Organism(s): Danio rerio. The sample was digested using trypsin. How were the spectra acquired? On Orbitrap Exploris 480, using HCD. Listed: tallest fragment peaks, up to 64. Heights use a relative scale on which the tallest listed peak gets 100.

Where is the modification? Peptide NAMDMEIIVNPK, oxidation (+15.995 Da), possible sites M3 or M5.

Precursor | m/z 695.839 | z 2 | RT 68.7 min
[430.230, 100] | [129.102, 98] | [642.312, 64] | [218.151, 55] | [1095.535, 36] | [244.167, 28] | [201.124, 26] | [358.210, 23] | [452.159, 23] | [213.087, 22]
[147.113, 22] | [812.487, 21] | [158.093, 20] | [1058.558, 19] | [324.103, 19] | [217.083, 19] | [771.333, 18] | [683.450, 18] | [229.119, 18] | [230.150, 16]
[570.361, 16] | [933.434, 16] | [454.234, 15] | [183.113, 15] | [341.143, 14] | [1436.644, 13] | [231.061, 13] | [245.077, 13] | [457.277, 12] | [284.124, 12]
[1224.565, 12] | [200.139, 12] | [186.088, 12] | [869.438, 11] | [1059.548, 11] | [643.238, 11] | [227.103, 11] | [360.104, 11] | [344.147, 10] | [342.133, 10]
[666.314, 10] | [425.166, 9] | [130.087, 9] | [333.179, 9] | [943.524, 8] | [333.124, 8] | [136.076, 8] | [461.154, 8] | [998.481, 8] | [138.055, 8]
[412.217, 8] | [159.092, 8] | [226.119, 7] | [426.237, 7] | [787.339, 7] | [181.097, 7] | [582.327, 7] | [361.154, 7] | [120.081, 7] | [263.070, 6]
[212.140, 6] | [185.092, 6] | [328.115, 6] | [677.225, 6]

The modification is placed on M3, which gives NAM[Oxidation]DMEIIVNPK. The observation of b3 at 333.124, y8 at 943.524 and y9 at 1058.558 is consistent with M3 and inconsistent with M5.

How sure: 0.99
Peaks accounted for: 147.11 -> y1; 244.17 -> y2; 358.21 -> y3; 457.28 -> y4; 570.36 -> y5; 683.45 -> y6; 812.49 -> y7; 943.52 -> y8; 1058.56 -> y9; 186.09 -> b2; 333.12 -> b3; 129.10 -> y1-H2O; 130.09 -> y1-NH3; 158.09 -> a2
Apparently also in the isolation window: IDDETDTKPEDWDKPENIPDPDAK (4+, m/z 696.57): 218.15 -> y2; 229.12 -> b2; 333.18 -> y3; 344.15 -> b3; 430.23 -> y4; 642.31 -> y6; 869.44 -> y8; 998.48 -> y9; 1095.54 -> y10